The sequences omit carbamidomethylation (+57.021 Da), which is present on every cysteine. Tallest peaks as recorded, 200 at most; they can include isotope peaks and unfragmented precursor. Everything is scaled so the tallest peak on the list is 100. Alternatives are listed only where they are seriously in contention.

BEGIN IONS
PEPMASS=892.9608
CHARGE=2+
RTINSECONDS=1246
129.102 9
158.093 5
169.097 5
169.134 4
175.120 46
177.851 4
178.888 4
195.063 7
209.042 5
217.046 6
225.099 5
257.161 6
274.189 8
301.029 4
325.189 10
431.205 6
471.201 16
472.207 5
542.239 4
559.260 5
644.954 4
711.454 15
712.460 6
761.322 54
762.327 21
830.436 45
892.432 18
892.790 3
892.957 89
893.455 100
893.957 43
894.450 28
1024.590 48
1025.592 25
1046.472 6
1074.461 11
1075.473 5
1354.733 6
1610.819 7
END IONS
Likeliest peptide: [Gln->pyro-Glu]-QYRGASDGQQPVQLVR, strong, 90%
Mods: cyclisation to pyroglutamate on the N-terminus; Molecular formula: C76H121N25O25; Calculated monoisotopic mass: 1783.8965 Da; Mass error: +5.9 ppm; Bond coverage: 6 of 15; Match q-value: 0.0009; Source protein: Membrane protein insertase YidC (oxaA, A0A0K2G780); Protein's organism: Nitrospira moscoviensis; Observed mass: 1783.907 Da
Fragment matches:
* 893.455 = precursor^2+ iso1
* 892.957 = precursor^2+
* 761.322 = b7
* 1024.590 = y9
* 175.120 = y1
* 893.957 = precursor^2+ iso2
* 1025.592 = y9 iso1
* 762.327 = b7 iso1
* 471.201 = b4-NH3
* 711.454 = y6
* 1074.461 = b10
* 325.189 = int. QPV
* 274.189 = y2
* 1610.819 = b15
* 257.161 = y2-NH3
* 431.205 = b3
* 712.460 = y6 iso1
* 1354.733 = y13
* 1046.472 = a10
* 1075.473 = b10 iso1
* 158.093 = y1-NH3
* 559.260 = b5
* 472.207 = b4-NH3 iso1
* 542.239 = b5-NH3

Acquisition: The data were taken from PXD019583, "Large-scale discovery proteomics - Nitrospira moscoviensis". Sample origin: Nitrospira moscoviensis. Experimental condition: strain: M-1; genome: NZ_CP011801.1; material: cells; medium: NOB mineral salts medium with nitrite; setting: membrane bioreactor, steady state; extract: membrane protein fraction (DDM solubilised). The protein sample was treated with trypsin for digestion. These spectra were measured on Q Exactive.